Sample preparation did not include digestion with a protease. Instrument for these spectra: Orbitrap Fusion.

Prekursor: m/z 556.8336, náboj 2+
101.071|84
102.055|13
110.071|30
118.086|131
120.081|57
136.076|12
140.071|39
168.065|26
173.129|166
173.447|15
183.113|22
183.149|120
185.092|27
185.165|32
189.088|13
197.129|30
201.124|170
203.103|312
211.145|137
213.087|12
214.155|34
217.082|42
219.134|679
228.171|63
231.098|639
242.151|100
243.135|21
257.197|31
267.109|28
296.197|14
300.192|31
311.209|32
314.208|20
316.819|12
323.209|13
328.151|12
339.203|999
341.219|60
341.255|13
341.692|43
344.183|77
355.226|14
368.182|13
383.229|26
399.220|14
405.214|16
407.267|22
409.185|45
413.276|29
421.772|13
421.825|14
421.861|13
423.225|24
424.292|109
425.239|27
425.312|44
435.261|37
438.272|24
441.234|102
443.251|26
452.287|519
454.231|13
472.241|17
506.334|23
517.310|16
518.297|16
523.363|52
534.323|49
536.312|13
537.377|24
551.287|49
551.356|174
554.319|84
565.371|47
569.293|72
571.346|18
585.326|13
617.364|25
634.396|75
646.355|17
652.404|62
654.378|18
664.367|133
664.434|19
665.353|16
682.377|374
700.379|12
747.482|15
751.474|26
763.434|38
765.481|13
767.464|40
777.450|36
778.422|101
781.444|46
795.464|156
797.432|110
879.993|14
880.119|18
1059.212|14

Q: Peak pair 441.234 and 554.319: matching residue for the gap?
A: Gap 113.085: leucine or isoleucine (L/I), residue mass 113.084.

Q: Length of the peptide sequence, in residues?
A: Its length is 10 residues.

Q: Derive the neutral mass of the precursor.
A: 1111.653 Da, found by subtracting 1.00728 from the m/z and multiplying the difference by 2.

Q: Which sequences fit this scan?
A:
1. TEIPLQLVTV (secure, 99%)

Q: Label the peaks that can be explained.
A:
mz,ion
339.203,internal PLQ
219.134,y2
231.098,b2
452.287,internal IPLQ
682.377,b6
203.103,a2
551.356,internal PLQLV
201.124,y2-H2O
795.464,b7
211.145,internal IP
664.367,b6-H2O
118.086,y1
183.149,internal IP-CO
441.234,b4
242.151,internal LQ
101.071,Imm-Q
554.319,b5
344.183,b3
652.404,internal PLQLVT
341.219,internal QLV
767.464,a7
777.450,b7-H2O
214.155,internal LQ-CO
300.192,y3-H2O
413.276,y4-H2O
751.474,y7-H2O
423.225,b4-H2O
243.135,internal EI
314.208,internal LVT
665.353,b6-NH3
296.197,internal LVT-H2O
536.312,b5-H2O
102.055,Imm-E
213.087,b2-H2O

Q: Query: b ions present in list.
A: b2, b3, b4, b5, b6 and b7.